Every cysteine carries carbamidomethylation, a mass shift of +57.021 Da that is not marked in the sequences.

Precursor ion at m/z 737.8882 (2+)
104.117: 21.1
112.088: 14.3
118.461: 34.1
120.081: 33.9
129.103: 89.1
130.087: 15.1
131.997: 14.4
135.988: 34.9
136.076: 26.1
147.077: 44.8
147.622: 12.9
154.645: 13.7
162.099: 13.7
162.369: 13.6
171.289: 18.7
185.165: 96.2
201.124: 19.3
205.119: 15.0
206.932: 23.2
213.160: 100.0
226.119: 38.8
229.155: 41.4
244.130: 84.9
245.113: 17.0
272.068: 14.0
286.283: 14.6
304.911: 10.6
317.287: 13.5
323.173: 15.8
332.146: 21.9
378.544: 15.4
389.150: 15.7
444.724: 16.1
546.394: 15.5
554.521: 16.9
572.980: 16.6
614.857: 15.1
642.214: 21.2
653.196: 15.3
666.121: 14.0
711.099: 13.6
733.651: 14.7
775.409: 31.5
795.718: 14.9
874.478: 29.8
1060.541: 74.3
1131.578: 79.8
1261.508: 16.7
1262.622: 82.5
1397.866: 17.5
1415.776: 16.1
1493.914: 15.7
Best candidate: LVMAGEVTNSLGQR
Probability correct: 0.90
Mods: none
Calculated monoisotopic mass: 1473.7610 Da
Backbone bonds with an ion: 5 of 13
Protein: DNA (cytosine-5)-methyltransferase 1 (Dnmt1, P13864)
Position in protein: 1200-1213
Peak annotations:
112.09	imm(R-17)
185.17	a2
213.16	b2
389.15	int MAGE
775.41	y7
874.48	y8
1060.54	y10
1131.58	y11
1262.62	y12

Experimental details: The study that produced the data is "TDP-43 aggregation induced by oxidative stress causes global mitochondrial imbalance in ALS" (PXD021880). organism=Mus musculus. Enzyme used for proteolysis: trypsin. What were the spectra measured on? Q Exactive HF. The software merged each recognised isotope cluster into one peak at charge 1.